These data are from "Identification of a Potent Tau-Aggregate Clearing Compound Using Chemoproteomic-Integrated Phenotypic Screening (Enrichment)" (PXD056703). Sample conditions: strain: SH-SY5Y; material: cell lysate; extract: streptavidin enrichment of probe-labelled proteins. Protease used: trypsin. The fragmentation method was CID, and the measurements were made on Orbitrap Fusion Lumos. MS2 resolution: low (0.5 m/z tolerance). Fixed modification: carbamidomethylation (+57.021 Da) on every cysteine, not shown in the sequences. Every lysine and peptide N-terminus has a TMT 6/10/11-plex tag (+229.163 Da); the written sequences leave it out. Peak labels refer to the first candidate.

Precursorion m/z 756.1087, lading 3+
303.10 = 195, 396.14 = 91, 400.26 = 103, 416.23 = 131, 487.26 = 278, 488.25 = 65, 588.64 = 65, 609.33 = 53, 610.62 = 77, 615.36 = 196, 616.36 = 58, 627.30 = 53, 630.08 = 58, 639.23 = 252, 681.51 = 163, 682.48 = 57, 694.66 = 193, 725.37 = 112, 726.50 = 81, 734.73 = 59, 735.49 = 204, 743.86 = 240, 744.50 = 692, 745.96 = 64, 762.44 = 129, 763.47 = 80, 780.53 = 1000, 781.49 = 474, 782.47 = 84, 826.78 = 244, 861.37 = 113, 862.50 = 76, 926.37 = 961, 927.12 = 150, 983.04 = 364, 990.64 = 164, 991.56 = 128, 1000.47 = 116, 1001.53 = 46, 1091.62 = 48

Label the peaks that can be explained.
303.10 -> y(2) +QR, 416.23 -> y(3) +L, 487.26 -> y(4) +A, 615.36 -> y(5) +Q, 762.44 -> y(6) +F, 861.37 -> y(7) +V, 1091.62 -> y(9) +TE, 743.86 -> y(13)++, 400.26 -> b(2) +AV, 681.51 -> b(5) +PLA, 780.53 -> b(6) +V, 990.64 -> b(8) +PL, 588.64 -> b(10)++ +GQ, 826.78 -> b(14)++, 926.37 -> b(16)++ +QA, 983.04 -> b(17)++ +L, 639.23 -> b(11)++ or y(11)++, 488.25 -> y(4) M+1, 616.36 -> y(5) M+1, 682.48 -> b(5) M+1, 763.47 -> y(6) M+1, 781.49 -> b(6) M+1, 862.50 -> y(7) M+1, 991.56 -> b(8) M+1

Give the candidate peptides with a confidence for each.
AVPLAVPLGQTEVFQALQR - 99%

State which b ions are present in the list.
b2, b5, b6, b8, b10, b14, b16 and b17.

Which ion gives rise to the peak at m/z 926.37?
m/z 926.37 is assigned as b(16)++, that is, the first 16 residues (AVPLAVPLGQTEVFQA), charge 2+.

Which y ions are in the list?
y2, y3, y4, y5, y6, y7, y9 and y13.

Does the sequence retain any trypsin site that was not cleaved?
Missed sites: 0.